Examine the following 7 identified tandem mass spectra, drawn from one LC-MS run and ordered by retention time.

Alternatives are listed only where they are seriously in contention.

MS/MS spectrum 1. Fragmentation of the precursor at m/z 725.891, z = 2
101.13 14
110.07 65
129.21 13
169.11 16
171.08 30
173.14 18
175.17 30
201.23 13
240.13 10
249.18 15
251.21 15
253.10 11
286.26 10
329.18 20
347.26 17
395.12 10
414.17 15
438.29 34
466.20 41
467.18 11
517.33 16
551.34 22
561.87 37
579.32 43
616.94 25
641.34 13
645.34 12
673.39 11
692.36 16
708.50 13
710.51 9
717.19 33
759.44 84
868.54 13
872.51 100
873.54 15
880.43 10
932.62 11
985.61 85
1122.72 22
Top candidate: AEQHLINQAVTAR
Est. probability: 0.99
Could also be: none
Modifications: none; Theoretical neutral mass: 1449.7688 Da
Ion assignments:
mz,ion
175.17,y1
347.26,y3
517.33,y5
645.34,y6
759.44,y7
872.51,y8
985.61,y9
1122.72,y10
561.87,y10²⁺
201.23,b2
329.18,b3
466.20,b4
579.32,b5
692.36,b6
616.94,y11-H2O²⁺
173.14,a2
438.29,a4
551.34,a5
717.19,p-H2O²⁺
110.07,imm(H)
467.18,b4+i
873.54,y8+i

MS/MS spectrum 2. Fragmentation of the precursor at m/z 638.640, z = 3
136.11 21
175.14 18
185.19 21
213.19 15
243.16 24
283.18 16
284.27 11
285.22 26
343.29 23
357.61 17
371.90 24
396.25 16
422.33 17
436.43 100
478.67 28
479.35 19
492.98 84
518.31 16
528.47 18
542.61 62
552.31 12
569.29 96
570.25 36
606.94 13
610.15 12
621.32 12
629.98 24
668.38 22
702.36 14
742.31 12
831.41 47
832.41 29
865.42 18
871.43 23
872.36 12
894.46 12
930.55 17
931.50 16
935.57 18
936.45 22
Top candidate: [-17.0265]-QLAHDGHEIVYVPC[+57.0215]HR
Est. probability: 0.90
Could also be: none
Modifications: cyclisation to pyroglutamate on the N-terminus and carbamidomethylation on C14; Theoretical neutral mass: 1912.9003 Da
Ion assignments:
mz,ion
175.14,y1
569.29,y4
668.38,y5
831.41,y6
930.55,y7
742.31,b7
371.90,b7²⁺
871.43,b8
436.43,b8²⁺
492.98,b9²⁺
542.61,b10²⁺
552.31,y4-NH3
136.11,imm(Y)
570.25,y4+i
832.41,y6+i
872.36,b8+i

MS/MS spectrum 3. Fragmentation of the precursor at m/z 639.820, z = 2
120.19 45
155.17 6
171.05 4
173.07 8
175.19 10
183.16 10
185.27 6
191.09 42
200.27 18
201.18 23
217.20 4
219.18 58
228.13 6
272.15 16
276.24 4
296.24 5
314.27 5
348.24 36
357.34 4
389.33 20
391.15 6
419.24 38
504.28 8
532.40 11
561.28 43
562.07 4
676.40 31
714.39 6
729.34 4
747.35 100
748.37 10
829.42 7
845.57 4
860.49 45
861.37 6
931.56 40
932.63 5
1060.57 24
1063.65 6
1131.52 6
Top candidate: FAEAIADGDLTR
Est. probability: 0.99
Could also be: none
Modifications: none; Theoretical neutral mass: 1277.6252 Da
Ion assignments:
mz,ion
175.19,y1
276.24,y2
389.33,y3
504.28,y4
561.28,y5
676.40,y6
747.35,y7
860.49,y8
931.56,y9
1060.57,y10
1131.52,y11
219.18,b2
348.24,b3
419.24,b4
532.40,b5
729.34,y7-H2O
201.18,b2-H2O
191.09,a2
391.15,a4
748.37,y7+i
861.37,y8+i
932.63,y9+i

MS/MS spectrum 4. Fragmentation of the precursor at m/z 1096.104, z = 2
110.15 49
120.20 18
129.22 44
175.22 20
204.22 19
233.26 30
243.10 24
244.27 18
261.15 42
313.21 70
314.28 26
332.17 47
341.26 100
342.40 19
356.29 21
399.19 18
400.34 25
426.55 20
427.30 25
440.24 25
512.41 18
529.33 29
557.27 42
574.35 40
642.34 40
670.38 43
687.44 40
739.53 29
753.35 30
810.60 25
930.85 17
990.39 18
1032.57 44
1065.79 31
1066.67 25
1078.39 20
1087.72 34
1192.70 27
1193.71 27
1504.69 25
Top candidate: LFAAGNLPSKPVWLEQVHGK
Est. probability: 0.90
Could also be: none
Modifications: none; Theoretical neutral mass: 2190.1950 Da
Ion assignments:
mz,ion
204.22,y2
341.26,y3
440.24,y4
810.60,y7
1192.70,y10
1504.69,y13
753.35,y13²⁺
930.85,y17²⁺
261.15,b2
332.17,b3
574.35,b6
687.44,b7
129.22,y1-H2O
243.10,b2-H2O
557.27,b6-NH3
670.38,b7-NH3
233.26,a2
110.15,imm(H)
120.20,imm(F)

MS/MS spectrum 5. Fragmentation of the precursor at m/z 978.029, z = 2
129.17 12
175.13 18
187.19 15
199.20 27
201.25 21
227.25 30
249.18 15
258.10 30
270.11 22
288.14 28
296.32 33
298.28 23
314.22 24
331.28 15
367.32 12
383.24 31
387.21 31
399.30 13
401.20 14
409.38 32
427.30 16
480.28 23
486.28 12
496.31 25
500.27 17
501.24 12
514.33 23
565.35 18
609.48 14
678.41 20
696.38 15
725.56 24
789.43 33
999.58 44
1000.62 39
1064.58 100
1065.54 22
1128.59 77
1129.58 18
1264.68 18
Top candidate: IIAESISLPEIPAEVM[+15.9949]AR
Est. probability: 0.85
Could also be: another sequence or form (0.15)
Modifications: oxidation on M16; Theoretical neutral mass: 1954.0445 Da
Ion assignments:
mz,ion
175.13,y1
789.43,y7
1128.59,y10
227.25,b2
298.28,b3
427.30,b4
514.33,b5
409.38,b4-H2O
496.31,b5-H2O
609.48,b6-H2O
696.38,b7-H2O
199.20,a2
270.11,a3
399.30,a4
486.28,a5
1129.58,y10+i

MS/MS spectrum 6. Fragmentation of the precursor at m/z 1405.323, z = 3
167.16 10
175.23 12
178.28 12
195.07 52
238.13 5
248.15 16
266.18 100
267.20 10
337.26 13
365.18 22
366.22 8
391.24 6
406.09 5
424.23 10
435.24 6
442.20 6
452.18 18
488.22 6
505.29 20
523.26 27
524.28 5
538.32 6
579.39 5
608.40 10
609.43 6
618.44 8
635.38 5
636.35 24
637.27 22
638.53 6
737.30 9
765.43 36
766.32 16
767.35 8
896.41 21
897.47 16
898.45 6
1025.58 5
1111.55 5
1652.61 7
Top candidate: GHAVSALEMPDAPLQPGWDRPETPYSPPLMMQWHSER
Est. probability: 0.90
Could also be: none
Modifications: none; Theoretical neutral mass: 4212.9608 Da
Ion assignments:
mz,ion
175.23,y1
391.24,y3
195.07,b2
266.18,b3
365.18,b4
452.18,b5
523.26,b6
636.35,b7
765.43,b8
896.41,b9
248.15,b3-H2O
435.24,b5-NH3
505.29,b6-H2O
618.44,b7-H2O
167.16,a2
238.13,a3
337.26,a4
424.23,a5
608.40,a7
524.28,b6+i
766.32,b8+i

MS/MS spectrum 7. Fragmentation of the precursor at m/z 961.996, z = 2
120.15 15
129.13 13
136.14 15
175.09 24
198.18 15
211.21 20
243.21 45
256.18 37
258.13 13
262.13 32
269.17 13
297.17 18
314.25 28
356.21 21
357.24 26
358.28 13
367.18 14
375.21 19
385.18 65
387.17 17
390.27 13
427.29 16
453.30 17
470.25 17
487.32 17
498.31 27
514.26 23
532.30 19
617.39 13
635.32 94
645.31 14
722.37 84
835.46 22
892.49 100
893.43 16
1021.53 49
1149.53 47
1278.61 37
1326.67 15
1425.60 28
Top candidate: AALELFEQEGLSPYLSR
Est. probability: 0.99
Could also be: none
Modifications: none; Theoretical neutral mass: 1921.9785 Da
Ion assignments:
mz,ion
175.09,y1
262.13,y2
375.21,y3
635.32,y5
722.37,y6
835.46,y7
892.49,y8
1021.53,y9
1149.53,y10
1278.61,y11
1425.60,y12
256.18,b3
385.18,b4
498.31,b5
645.31,b6
367.18,b4-H2O
470.25,a5
617.39,a6
357.24,a4 or y3-H2O
120.15,imm(F)
136.14,imm(Y)
893.43,y8+i

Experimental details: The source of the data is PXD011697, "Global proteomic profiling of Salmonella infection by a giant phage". Organism: Salmonella phage SPN3US. Recorded for this sample: material: cells; medium: M9CA medium with glucose. Enzyme used for proteolysis: trypsin. Spectra were acquired on Orbitrap Fusion Lumos. Fragment masses are of low resolution, good to about 0.5 m/z.